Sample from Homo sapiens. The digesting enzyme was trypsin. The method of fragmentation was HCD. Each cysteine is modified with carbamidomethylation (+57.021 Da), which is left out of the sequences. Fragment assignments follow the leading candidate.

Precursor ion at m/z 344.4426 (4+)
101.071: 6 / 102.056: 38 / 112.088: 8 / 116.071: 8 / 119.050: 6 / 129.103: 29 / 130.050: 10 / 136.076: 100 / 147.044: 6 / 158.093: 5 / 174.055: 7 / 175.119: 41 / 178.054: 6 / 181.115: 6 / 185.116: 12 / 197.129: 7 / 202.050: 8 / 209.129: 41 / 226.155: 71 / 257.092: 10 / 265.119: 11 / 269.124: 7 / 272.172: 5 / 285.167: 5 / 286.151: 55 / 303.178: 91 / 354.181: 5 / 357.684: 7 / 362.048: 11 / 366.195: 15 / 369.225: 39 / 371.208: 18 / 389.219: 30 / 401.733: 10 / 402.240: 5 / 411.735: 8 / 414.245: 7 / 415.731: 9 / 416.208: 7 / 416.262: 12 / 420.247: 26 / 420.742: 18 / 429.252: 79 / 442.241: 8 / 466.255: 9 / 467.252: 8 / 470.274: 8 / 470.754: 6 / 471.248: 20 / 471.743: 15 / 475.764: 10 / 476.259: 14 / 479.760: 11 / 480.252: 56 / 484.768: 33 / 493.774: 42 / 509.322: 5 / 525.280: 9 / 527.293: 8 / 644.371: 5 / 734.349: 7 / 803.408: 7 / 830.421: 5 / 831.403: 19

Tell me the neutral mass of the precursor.
1373.741 Da, the result of (m/z minus 1.00728) times 4.

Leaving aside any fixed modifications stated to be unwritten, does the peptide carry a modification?
No.

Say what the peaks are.
- 101.071: immonium Q
- 102.056: immonium E
- 112.088: immonium R-NH3
- 136.076: immonium Y
- 158.093: y(1)-NH3+
- 175.119: y(1)+
- 209.129: b(2)-NH3+
- 226.155: b(2)+
- 285.167: y(2)-H2O+
- 286.151: y(2)-NH3+
- 303.178: y(2)+
- 357.684: b(6)-NH3++
- 366.195: b(6)++
- 371.208: b(3)-H2O+
- 389.219: b(3)+
- 415.731: b(7)++
- 416.262: y(3)+
- 420.247: y(7)-H2O++
- 420.742: y(7)-NH3++
- 429.252: y(7)++
- 442.241: EGRV internal
- 471.248: b(8)-H2O++
- 471.743: b(8)-NH3++
- 480.252: b(8)++
- 484.768: y(8)-H2O++
- 493.774: y(8)++
- 527.293: y(4)-H2O+
- 644.371: y(5)+

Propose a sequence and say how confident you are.
KPYEGRVEIQR
Probability: 99%

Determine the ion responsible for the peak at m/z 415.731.
m/z 415.731 is labelled b(7)++, which refers to the first 7 residues (KPYEGRV), charge 2+.

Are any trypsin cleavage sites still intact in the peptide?
The peptide has 1, after R6.